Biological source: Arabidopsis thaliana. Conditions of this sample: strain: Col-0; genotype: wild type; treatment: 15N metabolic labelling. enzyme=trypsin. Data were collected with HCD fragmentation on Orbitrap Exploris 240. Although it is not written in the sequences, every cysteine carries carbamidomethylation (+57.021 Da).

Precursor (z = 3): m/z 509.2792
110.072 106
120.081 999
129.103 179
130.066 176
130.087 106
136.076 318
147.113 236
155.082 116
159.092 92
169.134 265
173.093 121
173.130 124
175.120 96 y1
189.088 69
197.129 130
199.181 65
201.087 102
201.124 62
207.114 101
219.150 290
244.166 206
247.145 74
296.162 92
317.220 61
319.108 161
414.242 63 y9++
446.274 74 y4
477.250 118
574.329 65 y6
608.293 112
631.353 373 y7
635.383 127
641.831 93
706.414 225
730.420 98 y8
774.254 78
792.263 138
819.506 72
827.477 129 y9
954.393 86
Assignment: MGNPLSVPVGGATLGR, probability 90%
Modifications: none
Elemental formula: C65H112N20O20S
Calculated monoisotopic mass: 1524.8082 Da
Precursor error: +4.9 ppm
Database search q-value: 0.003
Measured neutral mass: 1524.816 Da